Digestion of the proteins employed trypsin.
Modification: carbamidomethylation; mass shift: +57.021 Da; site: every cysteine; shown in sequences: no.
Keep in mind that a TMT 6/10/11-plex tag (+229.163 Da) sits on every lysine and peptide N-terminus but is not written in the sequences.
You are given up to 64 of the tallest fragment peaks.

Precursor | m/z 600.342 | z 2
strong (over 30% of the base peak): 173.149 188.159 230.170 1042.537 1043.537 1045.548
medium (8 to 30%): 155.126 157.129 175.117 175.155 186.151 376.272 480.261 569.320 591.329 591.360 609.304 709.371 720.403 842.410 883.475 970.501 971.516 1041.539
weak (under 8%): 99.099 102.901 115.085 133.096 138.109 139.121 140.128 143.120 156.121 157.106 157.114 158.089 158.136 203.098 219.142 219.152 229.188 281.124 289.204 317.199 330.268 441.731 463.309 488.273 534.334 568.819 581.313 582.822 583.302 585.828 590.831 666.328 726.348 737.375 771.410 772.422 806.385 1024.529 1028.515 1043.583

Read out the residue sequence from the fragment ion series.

The neutral mass is 1198.669 Da for the 2+ precursor at m/z 600.342.

y ladder (C-terminus first), start = water + proton (19.018):
y1 376.272: +357.254 = K(+229.16)
y2 463.309: +87.037 = S
y3 534.334: +71.025 = A
y4 591.360: +57.026 = G
y5 720.403: +129.043 = E
y6 883.475: +163.072 = Y
The gap from the last y ion to the whole peptide (MH+) is 316.20, which corresponds to S with the terminal +229.16

For the b series, read from the N-terminus and start from a proton (1.007):
b1 317.199: +316.192 = S with the terminal +229.16
b2 480.261: +163.062 = Y
b3 609.304: +129.043 = E
b4 666.328: +57.024 = G
Gap from the last b ion to MH+ - H2O: 515.34 = a stretch that the mass alone does not identify

The peptide that matches is SYEGASK, with a calculated mass of 1198.660 Da.

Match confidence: strong
Fragment matches:
230.170 tag ion
289.204 a1
317.199 b1
376.272 y1
463.309 y2
480.261 b2
534.334 y3
581.313 a3
591.329 parent-H2O²⁺
591.360 y4
609.304 b3
666.328 b4
720.403 y5
806.385 b6-H2O
883.475 y6